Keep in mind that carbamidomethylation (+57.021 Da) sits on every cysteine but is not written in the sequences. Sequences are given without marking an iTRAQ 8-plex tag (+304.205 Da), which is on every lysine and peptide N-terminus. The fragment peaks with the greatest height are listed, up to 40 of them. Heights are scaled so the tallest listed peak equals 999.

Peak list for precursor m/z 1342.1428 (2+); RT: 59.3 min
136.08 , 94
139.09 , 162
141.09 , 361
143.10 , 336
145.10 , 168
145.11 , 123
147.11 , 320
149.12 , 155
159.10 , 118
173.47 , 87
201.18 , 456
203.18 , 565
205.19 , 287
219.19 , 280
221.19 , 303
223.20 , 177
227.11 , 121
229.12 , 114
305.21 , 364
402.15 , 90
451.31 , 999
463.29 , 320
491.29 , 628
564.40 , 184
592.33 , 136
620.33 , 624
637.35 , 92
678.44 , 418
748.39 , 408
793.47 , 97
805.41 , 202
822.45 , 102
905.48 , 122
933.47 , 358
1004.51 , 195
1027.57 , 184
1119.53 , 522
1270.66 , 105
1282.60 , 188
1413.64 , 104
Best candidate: WEQGQADYMGADSFDNIK
Conf.: firm
Elemental formula: C104[13C]14H175N29[15N]2O38S
Monoisotopic mass: 2682.2845 Da
Intensity explained: 55%
Cleavages seen: 14 of 17
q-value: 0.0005
Peak assignments: y1 (451.31); y2 (564.40); y3 (678.44); y4 (793.47); y6 (1027.57); y9 (1270.66); b1 (491.29); b2 (620.33); b3 (748.39); b4 (805.41); b5 (933.47); b6 (1004.51); b7 (1119.53); b8 (1282.60); b9 (1413.64); a1 (463.29); a2 (592.33); a5 (905.48); Imm-Y (136.08)

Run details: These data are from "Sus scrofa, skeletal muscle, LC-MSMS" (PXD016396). Species: Sus scrofa domesticus. Muscle lysed in SDS/urea buffer with PMSF, reduced with TCEP, alkylated with iodoacetamide, trypsin digested, iTRAQ 8-plex labelled, pooled and fractionated; nano-LC-MS/MS on an Orbitrap instrument. Sample details: run type: fraction series; strain: Duroc x Landrace x Large White crossbred; material: longissimus dorsi skeletal muscle; multiplexed diets: control (1.31% lysine), lysine deficiency (0.83% lysine), lysine rescue, pooled reference; fraction: 10. Proteins were subjected to digestion with trypsin. Spectra were acquired by HCD fragmentation; the instrument was Orbitrap Fusion.